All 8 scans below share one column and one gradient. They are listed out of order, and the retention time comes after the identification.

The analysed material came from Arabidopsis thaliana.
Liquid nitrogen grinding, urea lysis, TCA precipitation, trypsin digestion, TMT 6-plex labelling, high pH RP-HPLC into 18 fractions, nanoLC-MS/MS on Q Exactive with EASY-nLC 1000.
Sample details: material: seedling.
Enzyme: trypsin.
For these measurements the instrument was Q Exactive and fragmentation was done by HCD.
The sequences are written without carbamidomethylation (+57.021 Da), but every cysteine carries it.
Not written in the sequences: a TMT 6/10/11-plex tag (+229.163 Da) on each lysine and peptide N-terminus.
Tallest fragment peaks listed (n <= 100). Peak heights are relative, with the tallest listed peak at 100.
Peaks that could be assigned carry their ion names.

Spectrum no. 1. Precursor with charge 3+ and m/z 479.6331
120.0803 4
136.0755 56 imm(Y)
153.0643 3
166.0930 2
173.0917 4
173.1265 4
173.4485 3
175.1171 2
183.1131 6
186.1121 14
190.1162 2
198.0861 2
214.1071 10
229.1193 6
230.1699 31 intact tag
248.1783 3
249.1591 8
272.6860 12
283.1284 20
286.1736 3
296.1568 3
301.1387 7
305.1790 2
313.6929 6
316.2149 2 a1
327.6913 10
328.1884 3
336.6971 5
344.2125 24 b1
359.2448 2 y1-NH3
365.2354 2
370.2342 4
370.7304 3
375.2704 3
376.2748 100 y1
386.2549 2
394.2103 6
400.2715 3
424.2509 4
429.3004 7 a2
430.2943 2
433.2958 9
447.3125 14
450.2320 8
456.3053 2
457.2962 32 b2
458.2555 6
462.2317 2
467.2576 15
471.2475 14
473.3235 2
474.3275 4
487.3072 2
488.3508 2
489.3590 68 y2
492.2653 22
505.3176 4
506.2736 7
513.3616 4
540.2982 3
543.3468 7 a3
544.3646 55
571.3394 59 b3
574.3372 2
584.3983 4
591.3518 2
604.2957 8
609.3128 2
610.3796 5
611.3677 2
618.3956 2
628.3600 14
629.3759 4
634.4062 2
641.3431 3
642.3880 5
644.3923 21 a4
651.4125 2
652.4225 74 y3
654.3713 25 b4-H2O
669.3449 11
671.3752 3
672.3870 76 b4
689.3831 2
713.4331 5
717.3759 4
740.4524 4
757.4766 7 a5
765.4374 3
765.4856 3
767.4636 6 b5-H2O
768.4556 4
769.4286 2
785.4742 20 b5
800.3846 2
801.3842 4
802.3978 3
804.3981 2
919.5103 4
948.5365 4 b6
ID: NLNTLYLK
Est. probability: 0.99
Not ruled out: none
Recorded at 27.5 min

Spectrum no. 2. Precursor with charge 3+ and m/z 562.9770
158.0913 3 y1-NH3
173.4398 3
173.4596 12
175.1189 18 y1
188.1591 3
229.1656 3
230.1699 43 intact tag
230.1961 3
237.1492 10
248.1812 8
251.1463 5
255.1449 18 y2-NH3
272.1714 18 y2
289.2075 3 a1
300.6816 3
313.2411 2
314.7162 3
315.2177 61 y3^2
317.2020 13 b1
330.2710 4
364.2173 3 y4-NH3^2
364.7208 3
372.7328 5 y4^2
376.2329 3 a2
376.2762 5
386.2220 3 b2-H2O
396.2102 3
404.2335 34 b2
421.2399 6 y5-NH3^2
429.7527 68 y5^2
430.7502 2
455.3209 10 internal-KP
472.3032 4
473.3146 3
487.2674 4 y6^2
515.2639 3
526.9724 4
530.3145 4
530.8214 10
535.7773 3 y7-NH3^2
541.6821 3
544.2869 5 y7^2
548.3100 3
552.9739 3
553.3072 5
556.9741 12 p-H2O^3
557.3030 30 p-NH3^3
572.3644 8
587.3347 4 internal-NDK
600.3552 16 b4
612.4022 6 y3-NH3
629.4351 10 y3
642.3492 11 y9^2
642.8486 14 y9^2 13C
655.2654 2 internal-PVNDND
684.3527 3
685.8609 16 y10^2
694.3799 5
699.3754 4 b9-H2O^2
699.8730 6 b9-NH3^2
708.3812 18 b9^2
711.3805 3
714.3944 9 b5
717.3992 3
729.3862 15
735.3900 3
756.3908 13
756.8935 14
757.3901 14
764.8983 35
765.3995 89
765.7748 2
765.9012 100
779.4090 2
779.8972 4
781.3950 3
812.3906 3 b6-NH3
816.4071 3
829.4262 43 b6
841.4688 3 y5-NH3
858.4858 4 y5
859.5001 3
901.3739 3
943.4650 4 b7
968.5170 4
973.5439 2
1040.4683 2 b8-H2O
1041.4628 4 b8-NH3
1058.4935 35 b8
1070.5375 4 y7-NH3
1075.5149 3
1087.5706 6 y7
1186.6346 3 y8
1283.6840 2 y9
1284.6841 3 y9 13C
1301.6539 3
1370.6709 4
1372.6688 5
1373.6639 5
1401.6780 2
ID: SSPVNDNDKPR
Est. probability: 0.99
Not ruled out: none
Recorded at 13.1 min

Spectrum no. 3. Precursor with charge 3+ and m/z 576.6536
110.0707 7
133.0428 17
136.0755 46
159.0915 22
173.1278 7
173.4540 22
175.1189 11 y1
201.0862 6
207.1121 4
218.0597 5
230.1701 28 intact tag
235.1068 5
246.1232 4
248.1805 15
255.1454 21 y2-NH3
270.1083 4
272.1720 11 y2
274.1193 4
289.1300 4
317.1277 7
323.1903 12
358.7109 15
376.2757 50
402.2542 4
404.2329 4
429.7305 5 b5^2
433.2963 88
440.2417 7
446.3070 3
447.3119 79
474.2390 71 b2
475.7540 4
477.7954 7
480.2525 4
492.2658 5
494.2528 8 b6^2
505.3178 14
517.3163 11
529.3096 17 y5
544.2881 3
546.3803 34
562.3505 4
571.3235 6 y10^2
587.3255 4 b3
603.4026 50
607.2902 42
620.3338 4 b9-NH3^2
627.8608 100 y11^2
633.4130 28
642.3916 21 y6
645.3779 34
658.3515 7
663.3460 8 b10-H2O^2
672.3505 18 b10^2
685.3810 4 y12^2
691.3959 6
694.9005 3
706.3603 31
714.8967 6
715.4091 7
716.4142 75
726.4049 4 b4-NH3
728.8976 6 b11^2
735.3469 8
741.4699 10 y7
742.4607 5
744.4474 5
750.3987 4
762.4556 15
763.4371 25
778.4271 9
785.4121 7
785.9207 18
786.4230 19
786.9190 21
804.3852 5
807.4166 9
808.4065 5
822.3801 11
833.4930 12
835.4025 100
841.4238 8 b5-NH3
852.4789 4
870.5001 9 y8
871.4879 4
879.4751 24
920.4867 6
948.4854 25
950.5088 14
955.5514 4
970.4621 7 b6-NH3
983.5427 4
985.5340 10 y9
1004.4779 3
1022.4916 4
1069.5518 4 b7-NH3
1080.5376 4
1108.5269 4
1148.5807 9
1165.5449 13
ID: EDLRDEVLGSIPR
Est. probability: 0.99
Not ruled out: none
Recorded at 28.3 min

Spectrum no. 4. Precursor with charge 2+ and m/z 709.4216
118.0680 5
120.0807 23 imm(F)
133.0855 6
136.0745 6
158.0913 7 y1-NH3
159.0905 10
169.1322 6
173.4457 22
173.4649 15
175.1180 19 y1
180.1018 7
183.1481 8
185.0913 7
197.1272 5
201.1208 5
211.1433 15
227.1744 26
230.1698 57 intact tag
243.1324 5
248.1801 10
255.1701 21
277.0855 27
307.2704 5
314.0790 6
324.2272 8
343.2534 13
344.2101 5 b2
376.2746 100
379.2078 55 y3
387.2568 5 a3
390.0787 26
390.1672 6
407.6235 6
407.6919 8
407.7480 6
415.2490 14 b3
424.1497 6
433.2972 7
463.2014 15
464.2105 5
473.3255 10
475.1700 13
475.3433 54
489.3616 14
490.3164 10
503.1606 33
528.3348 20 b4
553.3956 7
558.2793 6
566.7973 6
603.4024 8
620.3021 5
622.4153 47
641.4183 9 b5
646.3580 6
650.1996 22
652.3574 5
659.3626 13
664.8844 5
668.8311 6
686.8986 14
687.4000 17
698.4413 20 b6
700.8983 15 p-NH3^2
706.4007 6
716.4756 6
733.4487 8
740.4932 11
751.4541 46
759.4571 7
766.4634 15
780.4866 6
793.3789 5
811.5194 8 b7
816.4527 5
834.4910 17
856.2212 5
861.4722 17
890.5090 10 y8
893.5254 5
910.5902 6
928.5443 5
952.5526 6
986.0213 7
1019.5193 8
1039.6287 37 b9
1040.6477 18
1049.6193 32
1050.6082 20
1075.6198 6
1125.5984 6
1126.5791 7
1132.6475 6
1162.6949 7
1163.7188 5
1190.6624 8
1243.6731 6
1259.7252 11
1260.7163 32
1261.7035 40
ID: GGAILGILDFGR
Est. probability: 0.99
Not ruled out: none
Recorded at 35.1 min

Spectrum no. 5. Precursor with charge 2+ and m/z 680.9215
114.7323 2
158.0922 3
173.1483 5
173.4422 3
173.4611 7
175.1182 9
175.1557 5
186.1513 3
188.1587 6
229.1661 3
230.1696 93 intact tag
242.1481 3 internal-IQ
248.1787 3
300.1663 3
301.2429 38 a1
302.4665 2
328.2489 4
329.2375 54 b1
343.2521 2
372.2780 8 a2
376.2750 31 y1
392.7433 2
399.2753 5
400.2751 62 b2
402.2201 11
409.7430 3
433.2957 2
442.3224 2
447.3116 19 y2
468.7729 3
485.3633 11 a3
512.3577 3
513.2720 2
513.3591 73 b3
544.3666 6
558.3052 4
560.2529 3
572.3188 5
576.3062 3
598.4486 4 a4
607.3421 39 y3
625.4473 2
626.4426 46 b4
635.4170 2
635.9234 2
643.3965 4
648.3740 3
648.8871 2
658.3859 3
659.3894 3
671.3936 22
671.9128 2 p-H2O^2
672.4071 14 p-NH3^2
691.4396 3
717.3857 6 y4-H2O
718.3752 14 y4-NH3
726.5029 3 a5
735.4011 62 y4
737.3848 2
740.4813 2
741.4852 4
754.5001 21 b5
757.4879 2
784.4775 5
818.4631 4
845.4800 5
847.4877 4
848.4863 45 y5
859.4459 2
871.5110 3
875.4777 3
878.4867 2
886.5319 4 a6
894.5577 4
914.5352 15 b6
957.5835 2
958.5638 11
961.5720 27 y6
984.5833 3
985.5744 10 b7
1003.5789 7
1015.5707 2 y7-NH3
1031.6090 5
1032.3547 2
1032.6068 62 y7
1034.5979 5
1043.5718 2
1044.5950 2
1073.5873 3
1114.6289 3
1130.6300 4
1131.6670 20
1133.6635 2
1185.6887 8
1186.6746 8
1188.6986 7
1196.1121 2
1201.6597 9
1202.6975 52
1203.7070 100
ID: VALIQCAK
Est. probability: 0.99
Not ruled out: none
Recorded at 23.5 min

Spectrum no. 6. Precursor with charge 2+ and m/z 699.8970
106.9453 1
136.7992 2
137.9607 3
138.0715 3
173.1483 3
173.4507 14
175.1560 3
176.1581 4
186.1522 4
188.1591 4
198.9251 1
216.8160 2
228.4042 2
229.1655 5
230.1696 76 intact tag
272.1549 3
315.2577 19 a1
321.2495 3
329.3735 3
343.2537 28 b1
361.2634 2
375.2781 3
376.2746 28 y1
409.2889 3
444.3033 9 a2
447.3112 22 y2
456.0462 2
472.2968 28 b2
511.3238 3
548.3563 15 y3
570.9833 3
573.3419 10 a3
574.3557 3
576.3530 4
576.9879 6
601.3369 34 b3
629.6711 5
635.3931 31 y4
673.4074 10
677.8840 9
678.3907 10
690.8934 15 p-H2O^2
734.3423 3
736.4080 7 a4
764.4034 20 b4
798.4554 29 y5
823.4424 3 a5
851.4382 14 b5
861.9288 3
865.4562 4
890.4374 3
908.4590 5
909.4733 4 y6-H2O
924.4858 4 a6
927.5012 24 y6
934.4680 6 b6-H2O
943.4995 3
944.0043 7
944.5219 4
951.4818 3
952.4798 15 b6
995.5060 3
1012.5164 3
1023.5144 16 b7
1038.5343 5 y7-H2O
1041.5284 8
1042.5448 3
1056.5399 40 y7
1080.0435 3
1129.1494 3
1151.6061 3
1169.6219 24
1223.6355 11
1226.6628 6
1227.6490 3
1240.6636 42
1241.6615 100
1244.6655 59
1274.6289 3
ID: LEEYSTAK
Est. probability: 0.99
Not ruled out: none
Recorded at 20.7 min

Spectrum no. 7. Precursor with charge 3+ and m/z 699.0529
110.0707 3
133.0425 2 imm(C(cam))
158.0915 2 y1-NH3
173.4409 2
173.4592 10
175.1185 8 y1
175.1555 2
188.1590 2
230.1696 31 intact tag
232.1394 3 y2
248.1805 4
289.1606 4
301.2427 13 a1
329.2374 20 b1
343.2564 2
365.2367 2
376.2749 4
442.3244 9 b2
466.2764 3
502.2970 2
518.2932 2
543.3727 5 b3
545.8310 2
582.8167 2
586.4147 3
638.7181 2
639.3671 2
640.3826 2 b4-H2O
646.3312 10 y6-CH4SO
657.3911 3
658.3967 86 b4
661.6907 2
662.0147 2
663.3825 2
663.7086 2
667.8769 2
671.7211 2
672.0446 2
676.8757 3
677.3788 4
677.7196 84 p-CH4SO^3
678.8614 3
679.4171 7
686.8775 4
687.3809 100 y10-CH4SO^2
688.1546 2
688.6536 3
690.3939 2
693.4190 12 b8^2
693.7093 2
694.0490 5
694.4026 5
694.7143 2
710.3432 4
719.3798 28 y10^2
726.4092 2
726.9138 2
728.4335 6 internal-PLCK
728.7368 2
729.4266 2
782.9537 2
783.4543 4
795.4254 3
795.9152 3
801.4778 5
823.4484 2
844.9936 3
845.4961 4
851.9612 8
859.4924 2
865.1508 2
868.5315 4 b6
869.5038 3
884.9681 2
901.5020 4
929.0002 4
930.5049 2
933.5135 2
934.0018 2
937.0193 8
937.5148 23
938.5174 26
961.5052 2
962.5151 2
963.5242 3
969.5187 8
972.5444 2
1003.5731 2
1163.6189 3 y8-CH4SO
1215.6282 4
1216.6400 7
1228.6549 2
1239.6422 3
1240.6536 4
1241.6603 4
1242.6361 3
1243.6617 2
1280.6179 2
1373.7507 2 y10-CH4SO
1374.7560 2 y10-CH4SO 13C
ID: VITDPLCKPFSM(ox)GR
Est. probability: 0.99
Not ruled out: none
Recorded at 26.6 min

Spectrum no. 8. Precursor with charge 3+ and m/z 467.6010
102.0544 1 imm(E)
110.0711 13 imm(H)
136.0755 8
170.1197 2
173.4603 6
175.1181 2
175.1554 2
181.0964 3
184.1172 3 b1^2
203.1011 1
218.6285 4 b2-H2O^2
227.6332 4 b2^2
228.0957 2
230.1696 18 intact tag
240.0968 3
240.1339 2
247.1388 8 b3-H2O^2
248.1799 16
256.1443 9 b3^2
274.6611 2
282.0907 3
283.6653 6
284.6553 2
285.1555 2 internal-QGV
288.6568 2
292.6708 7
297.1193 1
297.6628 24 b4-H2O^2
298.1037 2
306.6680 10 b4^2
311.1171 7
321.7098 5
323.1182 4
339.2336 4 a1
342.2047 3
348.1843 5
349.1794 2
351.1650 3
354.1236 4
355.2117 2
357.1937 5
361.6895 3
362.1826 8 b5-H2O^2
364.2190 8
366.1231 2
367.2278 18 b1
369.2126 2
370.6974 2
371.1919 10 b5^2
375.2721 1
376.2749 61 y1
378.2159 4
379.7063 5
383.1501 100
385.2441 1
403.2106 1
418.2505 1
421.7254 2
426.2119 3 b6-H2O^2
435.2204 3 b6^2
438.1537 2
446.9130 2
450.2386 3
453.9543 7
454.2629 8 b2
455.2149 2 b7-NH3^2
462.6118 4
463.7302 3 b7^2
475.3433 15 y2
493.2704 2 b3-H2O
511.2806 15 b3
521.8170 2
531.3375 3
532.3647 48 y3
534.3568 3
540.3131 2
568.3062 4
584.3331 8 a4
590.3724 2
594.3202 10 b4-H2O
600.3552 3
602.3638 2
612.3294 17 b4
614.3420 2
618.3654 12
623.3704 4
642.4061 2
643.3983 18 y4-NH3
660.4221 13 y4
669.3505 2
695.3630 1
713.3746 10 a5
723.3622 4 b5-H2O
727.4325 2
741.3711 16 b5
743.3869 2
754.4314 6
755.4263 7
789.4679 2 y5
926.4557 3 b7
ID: HSGTEQGVK
Est. probability: 0.99
Not ruled out: none
Recorded at 10.0 min